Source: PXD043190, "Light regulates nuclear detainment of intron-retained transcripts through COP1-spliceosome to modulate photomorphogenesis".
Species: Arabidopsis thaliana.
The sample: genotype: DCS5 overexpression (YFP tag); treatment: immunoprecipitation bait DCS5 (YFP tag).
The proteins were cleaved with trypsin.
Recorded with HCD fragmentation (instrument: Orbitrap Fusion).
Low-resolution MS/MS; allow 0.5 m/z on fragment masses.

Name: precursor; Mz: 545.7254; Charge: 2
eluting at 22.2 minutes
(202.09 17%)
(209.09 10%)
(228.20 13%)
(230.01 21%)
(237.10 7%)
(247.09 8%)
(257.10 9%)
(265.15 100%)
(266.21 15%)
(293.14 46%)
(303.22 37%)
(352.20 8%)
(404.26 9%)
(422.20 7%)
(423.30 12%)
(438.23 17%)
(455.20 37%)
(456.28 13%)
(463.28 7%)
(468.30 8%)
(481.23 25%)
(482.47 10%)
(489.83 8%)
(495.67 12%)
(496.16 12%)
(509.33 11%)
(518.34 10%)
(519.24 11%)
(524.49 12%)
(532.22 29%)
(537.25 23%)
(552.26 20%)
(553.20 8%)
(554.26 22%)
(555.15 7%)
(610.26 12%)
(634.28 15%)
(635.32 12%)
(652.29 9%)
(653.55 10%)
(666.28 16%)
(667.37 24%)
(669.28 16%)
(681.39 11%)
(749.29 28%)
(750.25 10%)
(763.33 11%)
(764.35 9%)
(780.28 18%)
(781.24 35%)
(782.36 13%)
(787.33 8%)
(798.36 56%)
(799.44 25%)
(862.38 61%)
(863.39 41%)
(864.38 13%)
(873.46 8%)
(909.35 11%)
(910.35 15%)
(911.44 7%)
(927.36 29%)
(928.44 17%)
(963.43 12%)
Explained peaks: 228.20 y4^2, 247.09 y2, 265.15 a2, 293.14 b2, 422.20 b3, 455.20 y4, 456.28 y4 isotope, 519.24 b4-18, 554.26 y5, 555.15 y5 isotope, 652.29 y6-17, 669.28 y6, 780.28 y7-18, 798.36 y7, 799.44 y7 isotope, 909.35 y8-18, 910.35 y8-17, 911.44 y8-17 isotope, 927.36 y8, 928.44 y8 isotope
Assignment: YEEDVHANN
Reliability: very strong
Mods: none | Formula: C45H63N13O19 | Calculated monoisotopic mass: 1089.4363 Da | Error: -0.1 ppm | Matched intensity: 40% | Cleavages seen: 6 of 8 | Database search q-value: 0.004 | Measured neutral mass: 1089.436 Da | Specificity: one end was not made by the enzyme | Stretches of unproven order: H6-A7